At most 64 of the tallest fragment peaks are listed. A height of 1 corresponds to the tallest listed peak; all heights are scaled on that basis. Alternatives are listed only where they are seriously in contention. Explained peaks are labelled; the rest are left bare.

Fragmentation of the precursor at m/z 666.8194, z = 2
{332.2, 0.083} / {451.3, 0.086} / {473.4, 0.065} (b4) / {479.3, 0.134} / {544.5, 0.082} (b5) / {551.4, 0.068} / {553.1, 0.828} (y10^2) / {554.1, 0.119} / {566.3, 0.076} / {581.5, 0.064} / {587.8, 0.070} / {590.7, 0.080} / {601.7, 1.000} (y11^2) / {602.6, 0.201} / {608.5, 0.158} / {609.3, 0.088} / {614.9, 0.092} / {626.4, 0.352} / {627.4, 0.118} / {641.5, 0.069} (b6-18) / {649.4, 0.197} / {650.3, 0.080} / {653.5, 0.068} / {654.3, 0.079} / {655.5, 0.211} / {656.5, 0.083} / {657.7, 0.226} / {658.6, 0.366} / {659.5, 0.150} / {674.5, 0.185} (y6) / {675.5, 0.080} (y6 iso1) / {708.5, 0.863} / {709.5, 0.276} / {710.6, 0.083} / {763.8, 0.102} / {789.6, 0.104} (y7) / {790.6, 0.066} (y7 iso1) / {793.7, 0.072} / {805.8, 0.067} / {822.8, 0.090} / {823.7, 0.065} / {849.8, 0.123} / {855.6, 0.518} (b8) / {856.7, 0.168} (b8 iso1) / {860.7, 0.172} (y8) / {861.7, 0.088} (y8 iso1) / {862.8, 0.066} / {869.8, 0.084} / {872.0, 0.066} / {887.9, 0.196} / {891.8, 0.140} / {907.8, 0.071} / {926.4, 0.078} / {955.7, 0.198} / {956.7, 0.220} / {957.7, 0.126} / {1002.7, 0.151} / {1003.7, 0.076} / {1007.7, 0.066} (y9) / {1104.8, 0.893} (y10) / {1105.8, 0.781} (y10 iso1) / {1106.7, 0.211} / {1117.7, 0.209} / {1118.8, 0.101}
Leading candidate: MPPFADPVAMEK [confident]
Modifications: none | Molecular formula: C60H93N13O17S2 | Theoretical neutral mass: 1331.6254 Da | Error: -0.8 ppm | Explained intensity: 43% | Bond coverage: 7 of 11 | Measured neutral mass: 1331.624 Da

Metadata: Sample source (organism): Selaginella moellendorffii. Sample conditions: run type: fraction series; material: green tissue; extract: native protein extract, size exclusion chromatography; fraction: SEC fraction 20. Proteins were digested with trypsin. Acquisition was done on Orbitrap Fusion Lumos. The fragment scans are low resolution (about ±0.5 m/z).